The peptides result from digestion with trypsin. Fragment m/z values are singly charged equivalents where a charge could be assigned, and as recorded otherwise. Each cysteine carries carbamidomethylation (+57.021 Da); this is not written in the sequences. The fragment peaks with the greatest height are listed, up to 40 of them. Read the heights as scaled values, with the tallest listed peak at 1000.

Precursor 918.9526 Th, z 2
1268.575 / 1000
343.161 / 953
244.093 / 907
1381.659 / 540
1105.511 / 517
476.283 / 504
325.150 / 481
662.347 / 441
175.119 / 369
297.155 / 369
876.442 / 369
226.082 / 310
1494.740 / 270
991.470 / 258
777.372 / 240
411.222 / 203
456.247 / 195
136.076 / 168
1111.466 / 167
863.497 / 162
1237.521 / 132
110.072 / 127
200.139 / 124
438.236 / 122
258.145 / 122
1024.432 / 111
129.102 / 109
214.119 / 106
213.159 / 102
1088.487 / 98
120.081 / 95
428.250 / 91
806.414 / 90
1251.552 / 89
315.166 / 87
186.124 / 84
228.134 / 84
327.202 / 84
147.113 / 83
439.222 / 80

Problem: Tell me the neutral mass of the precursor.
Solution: Evaluating 2 × (m/z − 1.00728) gives 1835.891 Da.

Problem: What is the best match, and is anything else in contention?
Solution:
#1 ENVLLYNDVDADSTLR (confidence 99%)

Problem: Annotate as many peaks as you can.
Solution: 175.119 y1, 476.283 y4, 662.347 y6, 777.372 y7, 876.442 y8, 991.470 y9, 1105.511 y10, 1268.575 y11, 1381.659 y12, 1494.740 y13, 244.093 b2, 343.161 b3, 456.247 b4, 1088.487 y10-NH3, 1251.552 y11-NH3, 226.082 b2-H2O, 325.150 b3-H2O, 438.236 b4-H2O, 439.222 b4-NH3, 315.166 a3, 428.250 a4, 186.124 internal NV-CO, 213.159 internal VL, 214.119 internal NV, 327.202 internal NVL, 136.076 immonium Y

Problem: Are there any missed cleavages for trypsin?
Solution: No.

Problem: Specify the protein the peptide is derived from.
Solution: mitogen-activated protein kinase kinase kinase (LOC118265171, A0A9R0EH34, Spodoptera frugiperda), residues 133 to 148 (other genes whose proteins hold it: 2).

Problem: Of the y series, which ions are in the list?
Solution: y1, y4, y6, y7, y8, y9, y10, y11, y12 and y13.